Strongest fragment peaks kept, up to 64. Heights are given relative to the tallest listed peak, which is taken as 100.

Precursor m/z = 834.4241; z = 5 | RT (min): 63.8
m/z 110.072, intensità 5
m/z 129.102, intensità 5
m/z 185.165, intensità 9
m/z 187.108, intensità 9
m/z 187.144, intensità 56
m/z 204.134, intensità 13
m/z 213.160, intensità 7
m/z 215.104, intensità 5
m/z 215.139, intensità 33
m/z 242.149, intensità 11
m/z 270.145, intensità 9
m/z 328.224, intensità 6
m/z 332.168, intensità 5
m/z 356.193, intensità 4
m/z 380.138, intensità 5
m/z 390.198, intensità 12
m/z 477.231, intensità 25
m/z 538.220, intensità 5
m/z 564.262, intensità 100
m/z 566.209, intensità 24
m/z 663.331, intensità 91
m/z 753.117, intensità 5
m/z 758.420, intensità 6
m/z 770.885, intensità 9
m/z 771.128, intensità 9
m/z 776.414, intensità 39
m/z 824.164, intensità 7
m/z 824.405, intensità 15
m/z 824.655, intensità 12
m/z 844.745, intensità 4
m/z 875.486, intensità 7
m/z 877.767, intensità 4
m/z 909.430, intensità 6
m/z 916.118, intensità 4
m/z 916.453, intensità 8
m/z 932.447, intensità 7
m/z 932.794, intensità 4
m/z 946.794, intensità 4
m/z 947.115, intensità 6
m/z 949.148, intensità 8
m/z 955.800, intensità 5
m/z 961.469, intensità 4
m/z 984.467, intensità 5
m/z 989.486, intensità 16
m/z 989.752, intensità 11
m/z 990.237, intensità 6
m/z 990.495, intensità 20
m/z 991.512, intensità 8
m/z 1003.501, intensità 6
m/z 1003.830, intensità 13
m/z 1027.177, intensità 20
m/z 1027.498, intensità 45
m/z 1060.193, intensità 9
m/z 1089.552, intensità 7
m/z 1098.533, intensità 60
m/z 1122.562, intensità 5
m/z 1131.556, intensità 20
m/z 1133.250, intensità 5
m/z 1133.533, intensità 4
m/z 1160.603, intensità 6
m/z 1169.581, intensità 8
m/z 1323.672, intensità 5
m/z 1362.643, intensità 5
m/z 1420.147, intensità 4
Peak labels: 204.134: y2 +GK, 390.198: y4 +GE, 477.231: y5 +S, 564.262: y6 +S, 663.331: y7 +V, 332.168: y7²⁺, 776.414: y8 +L, 875.486: y9 +V, 990.495: y10 +D, 1160.603: y12 +AV, 1323.672: y13 +Y, 215.139: b2 +TI, 328.224: b3 +I, 916.118: b23³⁺, 949.148: b24³⁺ +V, 1003.501: b25³⁺ +Y, 1027.177: b26³⁺ +A, 1060.193: b27³⁺ +V, 1098.533: b28³⁺ +D, 1131.556: b29³⁺ +V, 129.102: y1-H2O, 187.108: y2-NH3, 1122.562: b10-NH3, 187.144: a2, 185.165: VL-CO internal, 213.160: VL internal, 215.104: VD internal, 242.149: IQ internal, 356.193: IQN internal, 110.072: immonium H, 916.453: b23³⁺ M+1, 1003.830: b25³⁺ M+1
Proposed peptide: TIIQNPTDQQKKDHEKAEFEVHEVYAVDVLVSSGEGK (prob. 0.90)
PTMs: none
Calculated mass: 4167.0760 Da
Mass error: +1.9 ppm
Backbone bonds with an ion: 14 of 36
Protein match: Proliferation-associated protein 2G4 (PA2G4, Q9UQ80)
Organism: Homo sapiens
Residues the ladder does not order: T1-I2, Q4-E23, G34-E35, G36-K37

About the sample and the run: Organism of origin: Homo sapiens. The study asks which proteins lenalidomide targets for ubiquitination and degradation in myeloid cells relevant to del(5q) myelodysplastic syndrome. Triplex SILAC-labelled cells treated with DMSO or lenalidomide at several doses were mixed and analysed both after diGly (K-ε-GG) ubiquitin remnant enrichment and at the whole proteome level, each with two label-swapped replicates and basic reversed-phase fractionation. The protease used was trypsin. Fragmentation was carried out by HCD.